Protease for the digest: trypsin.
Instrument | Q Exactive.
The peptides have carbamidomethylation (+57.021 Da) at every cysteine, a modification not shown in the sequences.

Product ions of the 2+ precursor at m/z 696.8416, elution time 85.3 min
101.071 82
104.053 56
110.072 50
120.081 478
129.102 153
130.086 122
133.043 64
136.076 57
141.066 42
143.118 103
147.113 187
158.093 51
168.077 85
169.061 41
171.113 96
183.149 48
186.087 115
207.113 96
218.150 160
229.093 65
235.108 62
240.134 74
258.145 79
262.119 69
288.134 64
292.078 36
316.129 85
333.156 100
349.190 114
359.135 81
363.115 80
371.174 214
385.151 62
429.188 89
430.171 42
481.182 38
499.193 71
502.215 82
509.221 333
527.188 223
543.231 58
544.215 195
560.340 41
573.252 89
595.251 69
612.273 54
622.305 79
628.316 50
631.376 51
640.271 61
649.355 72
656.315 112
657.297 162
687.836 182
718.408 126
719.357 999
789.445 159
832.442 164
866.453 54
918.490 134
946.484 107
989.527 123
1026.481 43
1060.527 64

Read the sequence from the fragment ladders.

Given a precursor m/z of 696.8416 and a charge of 2+, the neutral mass equals 1391.669 Da.

From the C-terminus, the y series, with water plus one proton (19.018) as its origin:
y1 147.113: +128.095 = K
y2 218.150: +71.037 = A
y3 349.190: +131.040 = M
y4 509.221: +160.031 = C(+57.02)
y5 622.305: +113.084 = L/I
y6 719.357: +97.052 = P
y7 832.442: +113.085 = L/I
y8 946.484: +114.042 = N
y9 1060.527: +114.043 = N
The whole peptide (MH+) lies 332.15 above the last y ion, matching a stretch that the mass alone does not identify

The b-ion series, read from the N-terminus, with a start of 1.007 (one proton):
b2 186.087: +185.080 = tentatively A + N, or G + Q, order unknown
b3 333.156: +147.069 = F

Reading, N- to C-terminus: [185.080]FNNLPLCMAK (unresolved stretches are given as masses). L = Leu or Ile.

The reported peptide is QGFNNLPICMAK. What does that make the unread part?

The gap of 185.080 is QG, calculated 185.080.
Total: 1391.669 Da calculated, 1391.669 Da from the precursor.

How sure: very high, 99%
What each peak is:
* 147.113 = y1
* 218.150 = y2
* 349.190 = y3
* 509.221 = y4
* 622.305 = y5
* 719.357 = y6
* 832.442 = y7
* 946.484 = y8
* 1060.527 = y9
* 186.087 = b2
* 333.156 = b3
* 129.102 = y1-H2O
* 130.086 = y1-NH3
* 168.077 = b2-H2O
* 169.061 = b2-NH3
* 316.129 = b3-NH3
* 429.188 = b4-H2O
* 430.171 = b4-NH3
* 543.231 = b5-H2O
* 544.215 = b5-NH3
* 656.315 = b6-H2O
* 657.297 = b6-NH3
* 866.453 = b8-H2O
* 1026.481 = b9-H2O
* 101.071 = a1
* 158.093 = a2
* 687.836 = p-H2O^2
* 229.093 = int NN
* 262.119 = int FN
* 292.078 = int CM
* 363.115 = int CMA
* 371.174 = int PIC
* 502.215 = int PICM
* 573.252 = int PICMA
* 104.053 = immonium M
* 120.081 = immonium F
* 133.043 = immonium C(cam)